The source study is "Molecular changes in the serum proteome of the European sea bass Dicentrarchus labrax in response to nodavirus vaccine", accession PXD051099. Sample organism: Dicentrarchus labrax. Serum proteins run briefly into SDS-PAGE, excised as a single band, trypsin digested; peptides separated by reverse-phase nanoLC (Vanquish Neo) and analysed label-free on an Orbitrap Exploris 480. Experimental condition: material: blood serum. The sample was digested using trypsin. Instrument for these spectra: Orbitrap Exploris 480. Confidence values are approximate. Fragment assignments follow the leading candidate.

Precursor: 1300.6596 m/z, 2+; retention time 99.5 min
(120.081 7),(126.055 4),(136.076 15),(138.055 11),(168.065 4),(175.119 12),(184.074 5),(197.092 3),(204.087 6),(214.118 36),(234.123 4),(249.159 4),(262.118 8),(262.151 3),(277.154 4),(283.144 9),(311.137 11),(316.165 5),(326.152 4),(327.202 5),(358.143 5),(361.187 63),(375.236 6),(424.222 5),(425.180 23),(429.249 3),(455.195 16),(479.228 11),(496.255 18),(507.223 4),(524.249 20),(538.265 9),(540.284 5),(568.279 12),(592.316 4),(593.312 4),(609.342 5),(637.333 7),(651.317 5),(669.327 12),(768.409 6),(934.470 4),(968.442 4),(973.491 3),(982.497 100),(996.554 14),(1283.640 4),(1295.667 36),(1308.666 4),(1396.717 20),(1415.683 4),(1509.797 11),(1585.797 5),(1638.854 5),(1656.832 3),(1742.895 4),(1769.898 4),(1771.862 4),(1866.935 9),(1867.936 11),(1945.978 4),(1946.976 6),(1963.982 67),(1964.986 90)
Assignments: y1 at 175.12, y2 at 262.15, y3 at 375.24, y8 at 996.55, y11 at 1295.67, y12 at 1396.72, y13 at 1509.80, y14 at 1638.85, y16 at 1866.94, y17 at 1963.98, y17²⁺ at 982.50, b2 at 214.12, b3 at 361.19, b4 at 524.25, b5 at 637.33, y17-H2O at 1945.98, y17-NH3 at 1946.98, y17-H2O²⁺ at 973.49, b2-NH3 at 197.09, b4-NH3 at 507.22, a4 at 496.26, a5 at 609.34, int(NF-CO) at 234.12, int(YI-CO) at 249.16, int(NF) at 262.12, int(YI) at 277.15, int(FY-CO) at 283.14, int(FY) at 311.14, int(PPM) at 326.15, int(PME) at 358.14, int(FYI) at 424.22, int(NFY) at 425.18, int(PPME) at 455.20, int(NFYI) at 538.27, int(PPMEI) at 568.28, int(PPMEIT) at 669.33, F immonium at 120.08, Y immonium at 136.08, y16+i at 1867.94, y17+i at 1964.99
Candidates, best first: {"VNFYIPPMEITPSDMTYLILSR": "almost certain"}
Mods: none; Molecular formula: C120H186N26O34S2; Monoisotopic mass: 2599.3066 Da; Precursor error: -0.8 ppm; Backbone bonds with an ion: 13 of 21; Protein match: Complement C3 (LOC127354389, A0A8C4HN87); Organism: Dicentrarchus labrax; Observed mass: 2599.305 Da; Residues the ladder does not order: V1-N2, P7-M8, P12-D14, M15-I19